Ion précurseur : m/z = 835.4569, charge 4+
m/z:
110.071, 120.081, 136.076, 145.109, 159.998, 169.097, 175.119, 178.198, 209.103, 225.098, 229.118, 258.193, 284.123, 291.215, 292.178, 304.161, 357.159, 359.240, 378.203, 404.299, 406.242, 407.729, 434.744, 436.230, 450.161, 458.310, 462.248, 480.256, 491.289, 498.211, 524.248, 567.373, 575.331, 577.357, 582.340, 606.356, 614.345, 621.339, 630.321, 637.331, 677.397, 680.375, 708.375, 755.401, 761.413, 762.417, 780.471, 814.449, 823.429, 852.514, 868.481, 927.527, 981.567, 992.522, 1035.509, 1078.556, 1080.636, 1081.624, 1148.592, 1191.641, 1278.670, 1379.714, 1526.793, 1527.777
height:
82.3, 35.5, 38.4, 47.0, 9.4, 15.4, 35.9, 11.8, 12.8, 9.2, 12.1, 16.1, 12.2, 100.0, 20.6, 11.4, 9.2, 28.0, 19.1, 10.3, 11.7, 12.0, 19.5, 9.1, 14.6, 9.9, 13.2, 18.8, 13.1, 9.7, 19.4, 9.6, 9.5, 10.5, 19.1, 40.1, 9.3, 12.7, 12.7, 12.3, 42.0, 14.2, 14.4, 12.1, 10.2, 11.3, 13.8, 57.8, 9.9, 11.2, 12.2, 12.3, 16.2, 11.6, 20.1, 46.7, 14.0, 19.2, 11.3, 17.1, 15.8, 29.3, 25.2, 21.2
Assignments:
291.215 y1 +K[+144.1021]
406.242 y2 +D
606.356 y4 +SL
677.397 y5 +A
814.449 y6 +H
407.729 y6++
1081.624 y9 +PAV
258.193 b1 +[+144.1021]-L
458.310 b3 +LS
755.401 b5 +HC[+57.0215]
378.203 b5++
868.481 b6 +L
434.744 b6++
981.567 b7 +L
491.289 b7++
1080.636 b8 +V
577.357 b4-H2O
582.340 b9-H2O++
169.097 int PA
209.103 int HA
225.098 int SH
229.118 int LD
284.123 int PAD
498.211 int LSHC[+57.0215]
110.071 Imm-H
120.081 Imm-F
145.109 whole tag
Shortlist:
1. [+144.1021]-LLSHC[+57.0215]LLVTLASHHPADFTPAVHASLDK[+144.1021] - high
Elemental formula: C145[13C]6H240N40[15N]2O41S
Monoisotopic mass: 3337.7849 Da
Cleavages seen: 12 of 27
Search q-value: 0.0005
Observed mass: 3337.798 Da
Order not shown by the fragments: L2-S3, H4-C5, T9-T19, P20-V22, S25-L26

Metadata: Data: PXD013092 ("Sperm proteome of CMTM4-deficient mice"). The analysed material came from Mus musculus. Cleavage enzyme: trypsin. These spectra were measured on Q Exactive.